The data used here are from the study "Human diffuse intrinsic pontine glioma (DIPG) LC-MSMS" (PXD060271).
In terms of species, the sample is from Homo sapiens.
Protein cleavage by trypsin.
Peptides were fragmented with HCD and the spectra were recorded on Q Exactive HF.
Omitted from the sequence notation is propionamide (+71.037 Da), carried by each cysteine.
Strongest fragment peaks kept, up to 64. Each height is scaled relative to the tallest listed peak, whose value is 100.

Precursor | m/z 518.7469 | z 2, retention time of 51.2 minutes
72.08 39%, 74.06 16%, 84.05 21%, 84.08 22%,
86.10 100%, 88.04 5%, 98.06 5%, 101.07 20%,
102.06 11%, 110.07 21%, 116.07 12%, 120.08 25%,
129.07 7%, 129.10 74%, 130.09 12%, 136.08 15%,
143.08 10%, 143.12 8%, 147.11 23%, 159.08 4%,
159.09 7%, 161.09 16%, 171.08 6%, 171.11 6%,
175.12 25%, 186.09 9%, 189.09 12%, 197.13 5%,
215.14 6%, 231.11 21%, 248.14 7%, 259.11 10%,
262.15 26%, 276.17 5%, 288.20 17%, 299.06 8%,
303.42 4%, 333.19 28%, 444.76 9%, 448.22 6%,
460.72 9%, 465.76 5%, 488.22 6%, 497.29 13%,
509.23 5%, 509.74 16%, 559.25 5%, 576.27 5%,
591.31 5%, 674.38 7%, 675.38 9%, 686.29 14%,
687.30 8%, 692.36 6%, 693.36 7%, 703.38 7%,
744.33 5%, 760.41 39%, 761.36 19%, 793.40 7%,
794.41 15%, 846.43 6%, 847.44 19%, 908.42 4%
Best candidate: QFGQQDWK [99%]
Modifications: none
Formula: C47H65N13O14
Calculated monoisotopic mass: 1035.4774 Da
Error: +1.8 ppm
Bonds covered: 6 of 7
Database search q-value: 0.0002
Protein match: Myb-related protein B (MYBL2, P10244)
Labelled peaks:
y(1) 147.11
y(2) 333.19
y(3) 448.22
y(4) 576.27
y(6) 761.36
y(7) 908.42
y(1)-H2O 129.10
y(1)-NH3 130.09
y(4)-NH3 559.25
y(5)-NH3 687.30
y(6)-NH3 744.33
b(2)-NH3 259.11
b(6)-H2O 686.29
a(1) 101.07
a(2) 248.14
precursor-H2O++ 509.74
imm Q-NH3 84.05
imm K-NH3 84.08
imm D 88.04
imm F 120.08
imm W 159.09